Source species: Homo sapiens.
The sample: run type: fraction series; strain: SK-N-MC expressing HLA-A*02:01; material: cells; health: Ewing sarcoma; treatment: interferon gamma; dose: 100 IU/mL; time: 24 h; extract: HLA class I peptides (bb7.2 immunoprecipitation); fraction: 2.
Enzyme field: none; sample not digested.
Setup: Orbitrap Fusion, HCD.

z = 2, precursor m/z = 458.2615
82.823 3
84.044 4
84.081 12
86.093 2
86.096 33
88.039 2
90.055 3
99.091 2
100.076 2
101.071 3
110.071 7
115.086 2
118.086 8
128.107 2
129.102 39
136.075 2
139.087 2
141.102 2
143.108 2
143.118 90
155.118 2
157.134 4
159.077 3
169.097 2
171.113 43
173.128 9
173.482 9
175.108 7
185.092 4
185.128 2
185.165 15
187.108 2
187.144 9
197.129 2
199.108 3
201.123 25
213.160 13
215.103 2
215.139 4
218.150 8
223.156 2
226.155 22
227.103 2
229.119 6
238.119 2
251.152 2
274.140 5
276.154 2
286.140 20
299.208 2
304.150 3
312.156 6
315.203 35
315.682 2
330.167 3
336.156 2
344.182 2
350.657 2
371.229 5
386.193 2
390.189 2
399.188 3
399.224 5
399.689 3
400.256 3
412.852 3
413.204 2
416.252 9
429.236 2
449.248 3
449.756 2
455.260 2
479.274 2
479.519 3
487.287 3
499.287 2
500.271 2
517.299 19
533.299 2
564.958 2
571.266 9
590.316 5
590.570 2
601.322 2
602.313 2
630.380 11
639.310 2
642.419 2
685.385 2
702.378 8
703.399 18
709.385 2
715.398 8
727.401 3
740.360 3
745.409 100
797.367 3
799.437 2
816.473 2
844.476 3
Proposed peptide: AVDITTPKA - 99%
Modifications: none | Theoretical neutral mass: 914.5073 Da | Mass error: +1.3 ppm | Intensity explained: 64% | From protein: PC4 and SFRS1-interacting protein (PSIP1, O75475) | Species: Homo sapiens | Precursor neutral mass: 914.508 Da | Stretches of unproven order: none
Fragment matches: 84.08 -> Imm-K-NH3 | 86.10 -> Imm-L/I | 88.04 -> Imm-D | 90.06 -> y1 | 143.12 -> a2 | 171.11 -> b2 | 187.11 -> int. VD-CO | 187.14 -> int. IT-CO | 197.13 -> int. IT-H2O | 199.11 -> int. TP | 201.12 -> y2-NH3 | 215.10 -> int. VD | 215.14 -> int. IT | 218.15 -> y2 | 226.16 -> int. PK | 229.12 -> int. DI | 286.14 -> b3 | 312.16 -> int. DIT-H2O | 315.20 -> y3 | 330.17 -> int. DIT | 371.23 -> a4 | 399.22 -> b4 | 416.25 -> y4 | 429.24 -> int. VDIT | 499.29 -> y5-H2O | 500.27 -> b5 | 517.30 -> y5 | 601.32 -> b6 | 630.38 -> y6 | 727.40 -> y7-H2O | 745.41 -> y7 | 844.48 -> y8